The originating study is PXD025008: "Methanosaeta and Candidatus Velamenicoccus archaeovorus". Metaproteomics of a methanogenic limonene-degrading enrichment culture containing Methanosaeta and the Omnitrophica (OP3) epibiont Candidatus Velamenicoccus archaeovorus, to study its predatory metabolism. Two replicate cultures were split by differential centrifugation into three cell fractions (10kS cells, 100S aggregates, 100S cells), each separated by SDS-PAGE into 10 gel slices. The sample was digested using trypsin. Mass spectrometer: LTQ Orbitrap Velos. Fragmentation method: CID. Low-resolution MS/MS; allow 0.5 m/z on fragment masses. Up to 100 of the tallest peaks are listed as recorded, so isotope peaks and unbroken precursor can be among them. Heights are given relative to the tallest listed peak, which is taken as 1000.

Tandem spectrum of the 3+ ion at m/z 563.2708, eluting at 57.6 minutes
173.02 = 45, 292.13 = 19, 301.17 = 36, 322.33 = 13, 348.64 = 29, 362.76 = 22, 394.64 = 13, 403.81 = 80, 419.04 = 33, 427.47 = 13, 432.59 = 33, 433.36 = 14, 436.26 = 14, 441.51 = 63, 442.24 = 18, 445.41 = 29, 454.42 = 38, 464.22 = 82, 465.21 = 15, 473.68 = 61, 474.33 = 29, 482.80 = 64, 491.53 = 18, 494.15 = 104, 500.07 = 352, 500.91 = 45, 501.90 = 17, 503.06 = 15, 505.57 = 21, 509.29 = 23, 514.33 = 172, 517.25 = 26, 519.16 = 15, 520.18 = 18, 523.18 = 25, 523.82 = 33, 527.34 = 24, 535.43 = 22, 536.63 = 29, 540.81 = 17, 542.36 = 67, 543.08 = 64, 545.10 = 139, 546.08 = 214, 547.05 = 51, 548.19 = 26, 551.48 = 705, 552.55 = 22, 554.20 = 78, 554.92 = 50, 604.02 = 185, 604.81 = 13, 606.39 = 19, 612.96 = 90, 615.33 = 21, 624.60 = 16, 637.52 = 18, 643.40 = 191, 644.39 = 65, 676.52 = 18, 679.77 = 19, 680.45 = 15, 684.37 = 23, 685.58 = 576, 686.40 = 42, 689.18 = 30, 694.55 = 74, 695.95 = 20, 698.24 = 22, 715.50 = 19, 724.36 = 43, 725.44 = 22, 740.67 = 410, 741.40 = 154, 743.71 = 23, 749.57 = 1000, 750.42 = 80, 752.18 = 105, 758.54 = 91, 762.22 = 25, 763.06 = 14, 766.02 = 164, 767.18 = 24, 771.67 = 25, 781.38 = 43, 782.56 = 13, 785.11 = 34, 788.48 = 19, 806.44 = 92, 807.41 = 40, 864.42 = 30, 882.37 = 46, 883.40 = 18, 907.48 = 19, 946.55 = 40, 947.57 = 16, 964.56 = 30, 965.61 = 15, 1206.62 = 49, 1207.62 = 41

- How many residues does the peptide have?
  Length: 14 residues.

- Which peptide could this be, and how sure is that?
  1) TAQYPYGTYTTFFK - 0.99

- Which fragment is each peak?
  b2: 173.02
b3: 301.17
y7 2+: 454.42
b4: 464.22
b4 isotope: 465.21
y8 2+: 482.80
b9-H2O 2+: 514.33
y4: 542.36
y10-H2O 2+: 604.02
y10 2+: 612.96
y5: 643.40
y5 isotope: 644.39
y11-H2O 2+: 685.58
y11 2+: 694.55
b6: 724.36
b6 isotope: 725.44
y12-H2O 2+: 749.57
y12 2+: 758.54
b7: 781.38
b7 isotope: 782.56
y6: 806.44
y6 isotope: 807.41
b8-H2O: 864.42
b8: 882.37
b8 isotope: 883.40
y8: 964.56
y8 isotope: 965.61

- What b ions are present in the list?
  b2, b3, b4, b6, b7 and b8.

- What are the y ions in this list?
  y4, y5, y6, y7, y8, y10, y11 and y12.

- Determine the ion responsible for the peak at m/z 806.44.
  m/z 806.44 = y6; the last 6 residues (YTTFFK), charge 1+.

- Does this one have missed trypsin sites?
  None were missed.